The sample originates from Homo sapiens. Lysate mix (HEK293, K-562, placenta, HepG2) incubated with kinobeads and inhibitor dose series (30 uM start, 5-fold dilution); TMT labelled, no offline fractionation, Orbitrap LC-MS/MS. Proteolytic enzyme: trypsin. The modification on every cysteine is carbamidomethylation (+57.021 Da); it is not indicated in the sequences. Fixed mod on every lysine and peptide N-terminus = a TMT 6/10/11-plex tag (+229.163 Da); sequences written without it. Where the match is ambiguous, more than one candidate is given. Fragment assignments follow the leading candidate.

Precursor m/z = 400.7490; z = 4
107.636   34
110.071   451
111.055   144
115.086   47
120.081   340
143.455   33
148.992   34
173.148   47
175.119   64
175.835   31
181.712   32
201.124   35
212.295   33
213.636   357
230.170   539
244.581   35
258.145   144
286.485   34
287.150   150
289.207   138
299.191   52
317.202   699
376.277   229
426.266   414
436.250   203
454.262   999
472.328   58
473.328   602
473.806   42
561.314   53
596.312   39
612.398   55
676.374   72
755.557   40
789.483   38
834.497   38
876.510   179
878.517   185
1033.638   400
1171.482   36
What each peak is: [(376.28, "y1 +K"), (473.33, "y2 +P"), (473.81, "y6(2+)"), (1033.64, "y7 +S"), (317.20, "b1 +S"), (454.26, "b2 +H"), (612.40, "y3-17"), (436.25, "b2-18"), (289.21, "a1"), (426.27, "a2"), (201.12, "internal IS"), (258.15, "internal ISG"), (110.07, "imm(H)"), (120.08, "imm(F)"), (230.17, "intact tag")]
Top candidate: SHISGIFRPK (confidence 99%)
PTMs: only the fixed ones; Elemental formula: C68[13C]8H124N18[15N]2O17; Explained intensity: 74%; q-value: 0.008; From protein: Tyrosine-protein kinase Fes/Fps (FES, P07332); Protein's organism: Homo sapiens; Observed mass: 1598.967 Da